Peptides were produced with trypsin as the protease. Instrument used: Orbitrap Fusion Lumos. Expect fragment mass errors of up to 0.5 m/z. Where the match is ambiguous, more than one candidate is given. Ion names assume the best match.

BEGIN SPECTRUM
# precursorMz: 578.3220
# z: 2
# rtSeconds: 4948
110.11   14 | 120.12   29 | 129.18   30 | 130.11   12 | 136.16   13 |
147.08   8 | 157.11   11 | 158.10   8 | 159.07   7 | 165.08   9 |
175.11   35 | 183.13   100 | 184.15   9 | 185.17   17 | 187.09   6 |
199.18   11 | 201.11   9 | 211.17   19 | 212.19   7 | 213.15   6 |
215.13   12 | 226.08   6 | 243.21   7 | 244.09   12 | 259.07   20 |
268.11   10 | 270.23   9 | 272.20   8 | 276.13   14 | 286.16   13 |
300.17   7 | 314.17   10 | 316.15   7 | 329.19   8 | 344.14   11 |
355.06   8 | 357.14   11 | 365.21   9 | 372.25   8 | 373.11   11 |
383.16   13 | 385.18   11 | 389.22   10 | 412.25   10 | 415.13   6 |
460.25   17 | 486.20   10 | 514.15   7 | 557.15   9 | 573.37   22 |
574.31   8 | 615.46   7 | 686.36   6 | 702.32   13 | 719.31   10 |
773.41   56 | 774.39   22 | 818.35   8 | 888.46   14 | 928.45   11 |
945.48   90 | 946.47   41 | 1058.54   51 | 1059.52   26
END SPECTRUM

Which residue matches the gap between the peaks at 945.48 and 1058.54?
The separation is 113.06, consistent with leucine or isoleucine (L/I) at residue mass 113.08.

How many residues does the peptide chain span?
Its length is 11 residues.

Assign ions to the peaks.
175.11 = y_1, 276.13 = y_2, 389.22 = y_3, 460.25 = y_4, 573.37 = y_5, 702.32 = y_6, 773.41 = y_7, 888.46 = y_8, 945.48 = y_9, 1058.54 = y_10, 211.17 = b_2, 268.11 = b_3, 383.16 = b_4, 157.11 = y_1-H2O, 259.07 = y_2-NH3, 372.25 = y_3-NH3, 928.45 = y_9-NH3, 365.21 = b_4-H2O, 183.13 = a_2, 574.31 = y_5+i, 774.39 = y_7+i, 946.47 = y_9+i, 1059.52 = y_10+i

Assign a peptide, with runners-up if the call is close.
PLGDAEIALTR
Confidence: 99%
Other contenders: none close

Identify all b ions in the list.
b2, b3 and b4.

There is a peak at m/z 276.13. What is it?
mz=276.13; ion=y_2; description=the last 2 residues (TR), charge 1+